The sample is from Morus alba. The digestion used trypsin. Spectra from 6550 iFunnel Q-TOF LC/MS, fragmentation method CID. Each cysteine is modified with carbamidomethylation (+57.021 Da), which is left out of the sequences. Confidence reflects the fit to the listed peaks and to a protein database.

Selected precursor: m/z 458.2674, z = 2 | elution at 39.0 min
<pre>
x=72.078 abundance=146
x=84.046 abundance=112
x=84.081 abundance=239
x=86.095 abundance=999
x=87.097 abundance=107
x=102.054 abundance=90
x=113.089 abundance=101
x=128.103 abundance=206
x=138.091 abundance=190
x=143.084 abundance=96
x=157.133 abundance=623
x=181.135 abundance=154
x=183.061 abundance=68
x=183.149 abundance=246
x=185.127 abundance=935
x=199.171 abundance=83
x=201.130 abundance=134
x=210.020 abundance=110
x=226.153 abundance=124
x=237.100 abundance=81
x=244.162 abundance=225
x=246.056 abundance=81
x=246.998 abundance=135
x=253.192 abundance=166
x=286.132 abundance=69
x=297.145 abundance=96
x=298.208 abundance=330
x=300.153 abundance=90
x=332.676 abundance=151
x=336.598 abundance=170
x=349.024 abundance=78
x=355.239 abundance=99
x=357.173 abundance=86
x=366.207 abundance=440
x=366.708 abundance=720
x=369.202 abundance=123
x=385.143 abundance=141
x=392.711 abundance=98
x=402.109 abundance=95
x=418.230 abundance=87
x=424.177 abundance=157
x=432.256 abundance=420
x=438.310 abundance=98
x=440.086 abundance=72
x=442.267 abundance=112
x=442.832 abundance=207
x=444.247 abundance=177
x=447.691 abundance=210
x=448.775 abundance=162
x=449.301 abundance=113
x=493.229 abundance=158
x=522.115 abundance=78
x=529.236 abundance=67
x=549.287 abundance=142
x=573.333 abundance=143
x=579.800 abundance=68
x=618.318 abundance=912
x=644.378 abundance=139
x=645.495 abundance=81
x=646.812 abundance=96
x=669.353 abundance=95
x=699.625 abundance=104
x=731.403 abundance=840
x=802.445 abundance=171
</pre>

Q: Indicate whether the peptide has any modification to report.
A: No, there is none to report.

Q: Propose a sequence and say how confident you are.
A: LALGEVASR, 98%

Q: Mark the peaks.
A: 86.10 [immonium L/I]; 87.10 [immonium L/I isotope]; 102.05 [immonium E]; 157.13 [a2]; 185.13 [b2]; 298.21 [b3]; 300.15 [int(LGE)]; 355.24 [b4]; 366.21 [y7++]; 432.26 [y4]; 618.32 [y6]; 731.40 [y7]; 802.45 [y8]

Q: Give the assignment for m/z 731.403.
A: mz=731.403; ion=y7; description=the last 7 residues (LGEVASR), charge 1+

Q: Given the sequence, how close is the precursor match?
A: m/z calculated: 458.2665. Resulting error: +1.9 ppm.

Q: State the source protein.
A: IAA-amino acid hydrolase ILR1-like 4 (L484_008120, W9QMT6, Morus notabilis), residues 203 to 211.